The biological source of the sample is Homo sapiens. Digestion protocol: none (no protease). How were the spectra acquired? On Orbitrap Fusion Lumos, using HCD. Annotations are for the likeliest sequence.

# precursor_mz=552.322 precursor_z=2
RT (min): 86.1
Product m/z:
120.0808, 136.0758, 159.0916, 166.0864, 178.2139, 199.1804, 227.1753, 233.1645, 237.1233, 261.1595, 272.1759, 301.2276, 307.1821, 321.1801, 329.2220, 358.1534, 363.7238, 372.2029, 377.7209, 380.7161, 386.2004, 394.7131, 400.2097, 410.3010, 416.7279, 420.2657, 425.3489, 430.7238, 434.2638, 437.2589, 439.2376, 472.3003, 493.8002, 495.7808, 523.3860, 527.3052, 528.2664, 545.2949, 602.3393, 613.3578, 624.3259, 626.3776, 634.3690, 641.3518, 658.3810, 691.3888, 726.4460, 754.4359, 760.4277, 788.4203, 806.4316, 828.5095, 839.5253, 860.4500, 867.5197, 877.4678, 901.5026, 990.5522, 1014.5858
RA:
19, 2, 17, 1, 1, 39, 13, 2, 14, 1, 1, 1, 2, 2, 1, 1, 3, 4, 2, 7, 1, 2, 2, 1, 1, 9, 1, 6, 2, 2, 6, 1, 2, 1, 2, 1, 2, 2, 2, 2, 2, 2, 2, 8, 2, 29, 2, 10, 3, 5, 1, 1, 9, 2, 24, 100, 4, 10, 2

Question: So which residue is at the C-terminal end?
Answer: Alanine (A).

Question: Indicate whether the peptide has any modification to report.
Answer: No, there is none to report.

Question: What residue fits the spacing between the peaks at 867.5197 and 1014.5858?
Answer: Observed 147.0661, residue mass 147.0684, matched to phenylalanine (F).

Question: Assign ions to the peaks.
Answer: 237.1233: y2 +FA | 634.3690: y5 +RQL | 691.3888: y6 +G | 877.4678: y7 +W | 439.2376: y7^2+ | 990.5522: y8 +L | 495.7808: y8^2+ | 227.1753: b2 +LL | 626.3776: b5 +WGR | 754.4359: b6 +Q | 377.7209: b6^2+ | 867.5197: b7 +L | 434.2638: b7^2+ | 1014.5858: b8 +F | 430.7238: y7-17^2+ | 199.1804: a2 | 726.4460: a6 | 839.5253: a7 | 233.1645: internal LF-28 | 261.1595: internal LF | 400.2097: internal WGR | 528.2664: internal WGRQ | 120.0808: imm(F) | 159.0916: imm(W)

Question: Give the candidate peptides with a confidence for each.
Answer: LLWGRQLFA, 99%

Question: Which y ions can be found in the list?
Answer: y2, y5, y6, y7 and y8.

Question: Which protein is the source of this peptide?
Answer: Haptoglobin-related protein (HPR, P00739), residues 11 to 19.

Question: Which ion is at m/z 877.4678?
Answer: The identity of the m/z 877.4678 peak is y7: the last 7 residues (WGRQLFA), charge 1+.